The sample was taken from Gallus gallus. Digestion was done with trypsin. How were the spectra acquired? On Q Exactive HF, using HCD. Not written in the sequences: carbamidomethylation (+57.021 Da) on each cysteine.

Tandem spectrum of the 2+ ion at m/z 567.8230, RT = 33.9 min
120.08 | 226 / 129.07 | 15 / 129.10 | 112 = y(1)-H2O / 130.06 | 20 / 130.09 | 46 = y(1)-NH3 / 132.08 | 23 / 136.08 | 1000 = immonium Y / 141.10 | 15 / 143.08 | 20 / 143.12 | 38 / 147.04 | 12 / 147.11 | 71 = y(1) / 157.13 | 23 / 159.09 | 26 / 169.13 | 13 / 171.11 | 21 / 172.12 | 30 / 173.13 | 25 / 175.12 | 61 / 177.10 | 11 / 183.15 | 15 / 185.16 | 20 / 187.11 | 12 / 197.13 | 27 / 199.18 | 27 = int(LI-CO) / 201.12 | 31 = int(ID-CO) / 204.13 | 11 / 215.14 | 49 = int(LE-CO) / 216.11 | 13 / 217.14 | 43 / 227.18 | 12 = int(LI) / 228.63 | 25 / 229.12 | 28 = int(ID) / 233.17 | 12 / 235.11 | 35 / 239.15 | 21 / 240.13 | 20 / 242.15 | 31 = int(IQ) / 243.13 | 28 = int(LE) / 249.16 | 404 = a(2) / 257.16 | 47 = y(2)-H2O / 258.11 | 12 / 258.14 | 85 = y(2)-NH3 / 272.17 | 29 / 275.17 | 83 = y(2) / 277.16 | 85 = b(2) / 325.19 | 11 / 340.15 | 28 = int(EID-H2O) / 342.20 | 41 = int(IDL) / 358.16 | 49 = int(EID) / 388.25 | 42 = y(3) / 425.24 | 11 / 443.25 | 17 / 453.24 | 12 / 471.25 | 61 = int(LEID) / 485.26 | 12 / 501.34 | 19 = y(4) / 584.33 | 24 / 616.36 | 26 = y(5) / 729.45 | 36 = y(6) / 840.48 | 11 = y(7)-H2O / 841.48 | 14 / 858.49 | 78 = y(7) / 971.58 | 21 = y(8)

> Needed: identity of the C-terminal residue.
Lysine, symbol K.

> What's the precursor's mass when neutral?
1133.631 Da, calculated as (m/z − 1.00728) × 2.

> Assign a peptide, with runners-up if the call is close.
YLEIDLIQK
Assignment confidence: very high

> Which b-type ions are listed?
b2.